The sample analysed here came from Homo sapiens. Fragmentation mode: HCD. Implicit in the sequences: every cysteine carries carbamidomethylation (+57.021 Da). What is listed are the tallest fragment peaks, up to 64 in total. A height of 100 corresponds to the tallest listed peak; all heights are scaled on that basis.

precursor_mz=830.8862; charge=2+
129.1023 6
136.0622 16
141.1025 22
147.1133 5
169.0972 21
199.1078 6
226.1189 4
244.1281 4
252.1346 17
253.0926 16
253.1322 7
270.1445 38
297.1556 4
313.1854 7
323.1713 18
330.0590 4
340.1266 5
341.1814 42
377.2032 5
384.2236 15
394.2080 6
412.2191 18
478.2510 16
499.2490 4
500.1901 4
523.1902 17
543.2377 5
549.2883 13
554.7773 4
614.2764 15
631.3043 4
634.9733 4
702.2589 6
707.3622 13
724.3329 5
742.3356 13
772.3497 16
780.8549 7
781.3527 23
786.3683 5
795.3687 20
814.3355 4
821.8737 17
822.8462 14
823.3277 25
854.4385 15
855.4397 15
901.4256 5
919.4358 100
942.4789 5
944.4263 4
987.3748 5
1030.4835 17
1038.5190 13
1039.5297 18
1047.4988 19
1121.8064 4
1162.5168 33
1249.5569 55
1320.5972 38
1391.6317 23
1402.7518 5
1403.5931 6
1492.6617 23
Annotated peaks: 919.44 [y9], 1249.56 [y12], 341.18 [b4], 270.14 [b3], 1320.60 [y13], 1162.52 [y11], 1492.66 [y15], 1391.63 [y14], 141.10 [a2], 169.10 [b2], 795.37 [y16²⁺], 1047.50 [y10], 412.22 [b5], 323.17 [b4-H2O], 252.13 [b3-H2O], 821.87 [parent-H2O²⁺], 478.25 [y4], 614.28 [b7], 384.22 [a5], 742.34 [b8], 549.29 [y5], 707.36 [y7], 313.19 [a4], 394.21 [b5-H2O], 129.10 [y1-H2O], 199.11 [int PT], 543.24 [int PTAASD], 377.20 [y3], 724.33 [b8-H2O], 147.11 [y1], 901.43 [y9-H2O], 786.37 [y16-H2O²⁺], 226.12 [int QP], 499.25 [b6], 244.13 [int TAA]
Rank 1: APTAASDQPDSAATTEK
Confidence in the match: 99%
Modified residues: none
Calculated monoisotopic mass: 1659.7588 Da
Share of listed intensity explained: 69%
From protein: Partner of Y14 and mago (PYM1, Q9BRP8)
Neutral mass: 1659.758 Da
Residues the ladder does not order: P9-D10, S11-A12, T15-E16